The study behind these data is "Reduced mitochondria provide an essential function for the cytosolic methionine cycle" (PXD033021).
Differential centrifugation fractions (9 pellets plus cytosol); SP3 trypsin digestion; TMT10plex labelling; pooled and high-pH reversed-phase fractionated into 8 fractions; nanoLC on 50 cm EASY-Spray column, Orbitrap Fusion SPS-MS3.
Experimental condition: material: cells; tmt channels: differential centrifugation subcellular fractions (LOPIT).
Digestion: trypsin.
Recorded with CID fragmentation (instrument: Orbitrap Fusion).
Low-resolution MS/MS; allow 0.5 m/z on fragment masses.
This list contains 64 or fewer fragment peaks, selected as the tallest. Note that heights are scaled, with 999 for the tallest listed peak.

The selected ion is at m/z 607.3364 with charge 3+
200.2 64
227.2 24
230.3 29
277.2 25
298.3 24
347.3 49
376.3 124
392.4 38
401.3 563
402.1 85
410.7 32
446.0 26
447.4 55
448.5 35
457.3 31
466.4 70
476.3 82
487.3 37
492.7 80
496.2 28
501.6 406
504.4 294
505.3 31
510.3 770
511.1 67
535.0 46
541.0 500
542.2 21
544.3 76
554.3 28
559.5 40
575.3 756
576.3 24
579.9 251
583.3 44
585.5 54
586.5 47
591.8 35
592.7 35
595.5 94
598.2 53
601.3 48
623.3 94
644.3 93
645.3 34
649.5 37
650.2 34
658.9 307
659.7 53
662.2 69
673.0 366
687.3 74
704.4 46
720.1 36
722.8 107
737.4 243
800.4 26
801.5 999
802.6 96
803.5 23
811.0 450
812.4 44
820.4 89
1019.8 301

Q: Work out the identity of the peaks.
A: y1 +K(+229.16) = 376.3, y2 +A = 447.4, y3 +G = 504.4, y4 +A = 575.3, y5 +E = 704.4, y6 +P = 801.5, y6^2 = 401.3, y7^2 +K(+229.16) = 579.9, y9^2 +GE = 673.0, y10^2 +E = 737.4, y11^2 +F = 811.0, y11^3 = 541.0, b2 +AQ = 200.2, b3 +F = 347.3, b4 +E = 476.3, b6 +GE = 662.2, b7^2 +K(+229.16) = 510.3, b9^2 +PE = 623.3, b10^2 +A = 658.9, b12^2 +GA = 722.8, y3-17 = 487.3, y8^2 or b6-18 = 644.3, y3 isotope = 505.3, y4 isotope = 576.3, y6 isotope = 802.6

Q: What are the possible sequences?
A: AQFEGEK(+229.16)PEAGAK(+229.16), probability 0.99